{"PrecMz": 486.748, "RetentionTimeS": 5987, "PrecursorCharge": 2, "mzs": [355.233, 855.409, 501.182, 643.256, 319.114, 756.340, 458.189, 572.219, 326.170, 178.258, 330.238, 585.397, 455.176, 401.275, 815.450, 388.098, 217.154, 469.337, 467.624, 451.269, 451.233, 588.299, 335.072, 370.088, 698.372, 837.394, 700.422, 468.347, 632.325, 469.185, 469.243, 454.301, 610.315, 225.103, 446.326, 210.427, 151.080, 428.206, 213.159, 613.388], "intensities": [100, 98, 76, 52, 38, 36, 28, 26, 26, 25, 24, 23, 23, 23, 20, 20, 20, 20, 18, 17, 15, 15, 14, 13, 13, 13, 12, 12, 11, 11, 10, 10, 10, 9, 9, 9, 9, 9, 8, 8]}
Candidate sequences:
  [+42.0106]-DDDIAALVV: 99%
Matched intensity: 61%
Protein match: Actin, cytoplasmic 1 (ACTB, P60709)
Protein positions: 2-10
Protein's organism: Homo sapiens
Measured neutral mass: 971.481 Da
Explained peaks: 217.154 y2, 330.238 y3, 401.275 y4, 585.397 y6, 700.422 y7, 815.450 y8, 388.098 b3, 501.182 b4, 572.219 b5, 643.256 b6, 756.340 b7, 855.409 b8, 370.088 b3-18, 837.394 b8-18, 213.159 int LV, 355.233 int AALV

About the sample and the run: Derived from Homo sapiens. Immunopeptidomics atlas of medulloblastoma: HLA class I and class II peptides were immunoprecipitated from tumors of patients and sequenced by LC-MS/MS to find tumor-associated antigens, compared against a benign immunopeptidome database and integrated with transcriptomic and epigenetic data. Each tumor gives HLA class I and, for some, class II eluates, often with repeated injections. Conditions of this sample: material: brain tumor tissue; clinical group: medulloblastoma; extract: HLA class I immunoprecipitation (W6/32). Digestion enzyme: none used. Mass spectrometer Orbitrap Fusion Lumos, fragmentation CID.